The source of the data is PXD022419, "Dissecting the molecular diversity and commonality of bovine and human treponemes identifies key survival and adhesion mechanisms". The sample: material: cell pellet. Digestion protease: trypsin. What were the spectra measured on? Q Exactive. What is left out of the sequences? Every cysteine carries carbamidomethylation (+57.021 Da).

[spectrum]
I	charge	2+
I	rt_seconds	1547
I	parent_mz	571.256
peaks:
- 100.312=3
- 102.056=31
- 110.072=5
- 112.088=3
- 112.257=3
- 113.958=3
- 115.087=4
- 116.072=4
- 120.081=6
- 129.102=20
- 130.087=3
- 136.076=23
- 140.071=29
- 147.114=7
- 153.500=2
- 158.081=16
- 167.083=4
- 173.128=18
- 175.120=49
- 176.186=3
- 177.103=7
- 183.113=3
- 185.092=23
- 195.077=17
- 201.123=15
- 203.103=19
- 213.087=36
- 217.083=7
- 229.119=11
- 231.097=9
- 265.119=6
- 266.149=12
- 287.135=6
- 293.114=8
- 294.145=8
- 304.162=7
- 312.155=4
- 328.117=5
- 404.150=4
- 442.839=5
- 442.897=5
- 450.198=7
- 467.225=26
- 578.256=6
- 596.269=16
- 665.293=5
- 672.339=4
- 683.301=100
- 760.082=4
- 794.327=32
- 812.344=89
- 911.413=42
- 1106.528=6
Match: ETVESEYER, high
Modifications: none
Formula: C47H72N12O21
Calculated monoisotopic mass: 1140.4935 Da
Matched intensity: 73%
Measured neutral mass: 1140.497 Da
Residues the ladder does not order: E1-T2
Labelled peaks: y1 = 175.120, y2 = 304.162, y3 = 467.225, y4 = 596.269, y5 = 683.301, y6 = 812.344, y7 = 911.413, b2 = 231.097, y2-NH3 = 287.135, y3-NH3 = 450.198, y4-H2O = 578.256, y5-H2O = 665.293, y6-H2O = 794.327, b2-H2O = 213.087, b3-H2O = 312.155, a1 = 102.056, a2 = 203.103, int. TV-CO = 173.128, int. TV-H2O = 183.113, int. TV = 201.123, int. ES = 217.083, int. VE = 229.119, int. EY-CO = 265.119, int. EY = 293.114, immonium R-NH3 = 112.088, immonium Y = 136.076